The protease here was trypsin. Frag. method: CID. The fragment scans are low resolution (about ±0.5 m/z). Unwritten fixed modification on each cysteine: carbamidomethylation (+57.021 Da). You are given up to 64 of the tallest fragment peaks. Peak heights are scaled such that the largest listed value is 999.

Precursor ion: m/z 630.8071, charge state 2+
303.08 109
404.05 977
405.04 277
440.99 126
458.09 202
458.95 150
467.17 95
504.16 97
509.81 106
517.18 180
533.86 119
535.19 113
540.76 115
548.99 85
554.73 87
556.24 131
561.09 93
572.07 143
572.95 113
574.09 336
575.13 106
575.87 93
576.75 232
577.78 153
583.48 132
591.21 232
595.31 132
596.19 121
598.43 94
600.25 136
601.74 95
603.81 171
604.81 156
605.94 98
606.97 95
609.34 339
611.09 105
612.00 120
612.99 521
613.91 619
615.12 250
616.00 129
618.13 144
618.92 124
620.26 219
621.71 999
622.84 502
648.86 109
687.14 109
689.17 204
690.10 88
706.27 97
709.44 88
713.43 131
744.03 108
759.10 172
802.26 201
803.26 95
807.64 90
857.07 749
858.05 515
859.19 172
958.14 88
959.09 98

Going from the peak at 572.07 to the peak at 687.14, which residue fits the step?
Subtraction gives 115.07, which matches the residue mass of aspartate (D) (115.03).

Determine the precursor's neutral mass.
The expression (m/z − 1.00728) × 2 evaluates to 1259.600 Da.

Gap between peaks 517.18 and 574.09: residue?
Between the peaks lies a gap of 56.91, matching glycine (G), for which the residue mass is 57.02.

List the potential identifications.
(ac)-AESELDGITQR
Confidence: 0.99

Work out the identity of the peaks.
303.08: y2 | 404.05: y3 | 405.04: y3 M+1 | 440.99: b4-H2O | 517.18: y4 | 572.07: b5 | 574.09: y5 | 575.13: y5 M+1 | 621.71: p-H2O^2+ | 687.14: b6 | 689.17: y6 | 690.10: y6 M+1 | 802.26: y7 | 803.26: y7 M+1 | 857.07: b8 | 858.05: b8 M+1

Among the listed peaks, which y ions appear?
y2, y3, y4, y5, y6 and y7.